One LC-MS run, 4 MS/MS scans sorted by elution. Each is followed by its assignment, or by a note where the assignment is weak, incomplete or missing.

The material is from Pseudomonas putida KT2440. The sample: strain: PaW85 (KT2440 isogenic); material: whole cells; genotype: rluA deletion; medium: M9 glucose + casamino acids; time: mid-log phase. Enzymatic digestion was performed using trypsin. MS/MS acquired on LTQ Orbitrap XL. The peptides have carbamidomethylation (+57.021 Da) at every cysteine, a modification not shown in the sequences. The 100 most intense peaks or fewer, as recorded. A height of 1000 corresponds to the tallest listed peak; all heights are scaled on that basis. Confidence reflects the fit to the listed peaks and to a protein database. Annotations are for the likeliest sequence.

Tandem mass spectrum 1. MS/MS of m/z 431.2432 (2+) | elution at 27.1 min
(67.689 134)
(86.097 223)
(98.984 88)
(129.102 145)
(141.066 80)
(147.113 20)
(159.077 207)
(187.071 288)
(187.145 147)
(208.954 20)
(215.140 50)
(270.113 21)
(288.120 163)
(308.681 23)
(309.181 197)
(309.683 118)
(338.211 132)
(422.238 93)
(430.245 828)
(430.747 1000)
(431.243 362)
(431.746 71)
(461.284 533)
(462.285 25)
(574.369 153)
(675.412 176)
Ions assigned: 86.097 = imm L/I, 129.102 = y_1-H2O, 147.113 = y_1, 159.077 = a_2, 187.071 = b_2, 187.145 = int TI-CO, 215.140 = int TI, 288.120 = b_3, 338.211 = y_6(2+), 422.238 = parent-H2O(2+), 431.243 = parent(2+), 431.746 = parent(2+)+i, 461.284 = y_4, 462.285 = y_4+i, 574.369 = y_5, 675.412 = y_6
Plausible peptides:
1) GETIASRK, fair, 80%
2) another sequence or form, speculative, 20%

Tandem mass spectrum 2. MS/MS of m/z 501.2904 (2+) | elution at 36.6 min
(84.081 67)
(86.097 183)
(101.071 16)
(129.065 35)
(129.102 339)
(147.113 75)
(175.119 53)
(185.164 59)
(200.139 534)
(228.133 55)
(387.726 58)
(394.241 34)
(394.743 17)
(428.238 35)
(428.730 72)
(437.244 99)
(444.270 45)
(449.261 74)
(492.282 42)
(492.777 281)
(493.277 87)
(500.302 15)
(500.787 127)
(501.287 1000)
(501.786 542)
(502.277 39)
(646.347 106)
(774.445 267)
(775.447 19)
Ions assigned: 84.081 = imm K-NH3, 86.097 = imm L/I, 129.102 = y_1-H2O, 147.113 = y_1, 200.139 = a_2, 228.133 = b_2, 387.726 = y_6(2+), 428.238 = b_7(2+), 444.270 = y_7(2+), 492.282 = parent-H2O(2+), 492.777 = parent-NH3(2+), 493.277 = parent-NH3(2+)+i, 501.287 = parent(2+), 501.786 = parent(2+)+i, 646.347 = y_5, 774.445 = y_6, 775.447 = y_6+i
Plausible peptides:
1) NIKDRLDK, fair, 80%
2) another sequence or form, speculative, 20%

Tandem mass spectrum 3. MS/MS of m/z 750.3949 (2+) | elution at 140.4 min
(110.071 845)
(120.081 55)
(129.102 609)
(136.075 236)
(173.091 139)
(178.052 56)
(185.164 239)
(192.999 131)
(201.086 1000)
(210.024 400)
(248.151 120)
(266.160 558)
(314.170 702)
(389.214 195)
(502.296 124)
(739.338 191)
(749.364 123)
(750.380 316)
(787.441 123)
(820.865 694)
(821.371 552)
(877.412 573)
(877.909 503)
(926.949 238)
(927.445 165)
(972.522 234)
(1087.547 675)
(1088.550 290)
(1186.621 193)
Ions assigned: 129.102 = y_1-H2O, 173.091 = a_2, 201.086 = b_2, 314.170 = b_3, 389.214 = y_4, 502.296 = y_5, 787.441 = y_7, 972.522 = y_9, 1087.547 = y_10, 1088.550 = y_10+i, 1186.621 = y_11
Plausible peptides:
1) AELVDGQWVINGAK, good, 95%

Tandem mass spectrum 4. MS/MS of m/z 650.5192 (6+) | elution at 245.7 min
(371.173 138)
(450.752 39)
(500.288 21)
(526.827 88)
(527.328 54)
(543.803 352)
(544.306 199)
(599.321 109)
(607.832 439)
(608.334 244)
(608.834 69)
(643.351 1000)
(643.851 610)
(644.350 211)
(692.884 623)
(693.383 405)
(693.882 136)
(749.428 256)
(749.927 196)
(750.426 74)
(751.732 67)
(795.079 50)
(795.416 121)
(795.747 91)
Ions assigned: 450.752 = y_7(2+), 500.288 = y_8(2+), 527.328 = int EIRK, 543.803 = y_9(2+), 544.306 = y_9(2+)+i, 599.321 = y_10-NH3(2+), 607.832 = y_10(2+), 608.334 = y_10(2+)+i, 608.834 = y_10(2+)+2i, 643.351 = y_11(2+), 643.851 = y_11(2+)+i, 644.350 = y_11(2+)+2i, 692.884 = y_12(2+), 693.383 = y_12(2+)+i, 693.882 = y_12(2+)+2i, 749.428 = y_13(2+), 749.927 = y_13(2+)+i, 750.426 = y_13(2+)+2i
Plausible peptides:
1) QMGVPVHINIEEIRKPELDAMLVAQSVAQQLERR, tentative, 60%
2) another sequence or form, tentative, 40%